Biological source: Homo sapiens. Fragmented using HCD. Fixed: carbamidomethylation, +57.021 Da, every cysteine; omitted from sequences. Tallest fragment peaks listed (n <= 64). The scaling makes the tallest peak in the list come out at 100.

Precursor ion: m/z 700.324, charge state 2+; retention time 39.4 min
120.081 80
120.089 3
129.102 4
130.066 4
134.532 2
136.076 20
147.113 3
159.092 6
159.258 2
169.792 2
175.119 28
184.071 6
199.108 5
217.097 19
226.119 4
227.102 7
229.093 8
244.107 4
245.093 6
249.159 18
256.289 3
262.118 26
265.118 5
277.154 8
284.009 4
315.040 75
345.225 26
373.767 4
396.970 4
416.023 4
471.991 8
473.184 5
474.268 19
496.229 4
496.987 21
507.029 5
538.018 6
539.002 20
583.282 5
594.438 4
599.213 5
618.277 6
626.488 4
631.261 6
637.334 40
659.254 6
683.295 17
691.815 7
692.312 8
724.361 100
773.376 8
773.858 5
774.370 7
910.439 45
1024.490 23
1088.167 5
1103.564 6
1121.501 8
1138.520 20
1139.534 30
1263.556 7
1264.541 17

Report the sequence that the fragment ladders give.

The precursor at m/z 700.324, charge 2+, has a neutral mass of 1398.633 Da.

y ions: C-terminus first, starting mass water plus a proton (19.018):
y1 175.119: +156.101 = R
y3 345.225: +170.106 = a gap, perhaps A + V, or G + L/I
y4 474.268: +129.043 = E
y5 637.334: +163.066 = Y
y6 724.361: +87.027 = S
y7 910.439: +186.078 = W
y8 1024.490: +114.051 = N
y9 1138.520: +114.030 = N
From the last y ion up to MH+: 261.12 = a gap, perhaps F + N

From these steps alone: [261.12]NNWSYE[170.106]R.

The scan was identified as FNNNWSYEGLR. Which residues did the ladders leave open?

Gap 261.12 -> FN (261.111)
Gap 170.106 -> GL (170.106)
Its calculated mass is 1398.632 Da, and the precursor gives 1398.633.

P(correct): 0.99
Ions assigned: imm F = 120.081, imm Y = 136.076, imm W = 159.092, y1+ = 175.119, int NN = 229.093, b2-H2O+ = 244.107, b2-NH3+ = 245.093, b2+ = 262.118, y3+ = 345.225, b4-NH3+ = 473.184, y4+ = 474.268, y10-NH3++ = 618.277, y5+ = 637.334, b5-NH3+ = 659.254, prec-NH3++ = 691.815, prec-NH3++ iso1 = 692.312, y6+ = 724.361, y7+ = 910.439, y8+ = 1024.490, y9-NH3+ = 1121.501, y9+ = 1138.520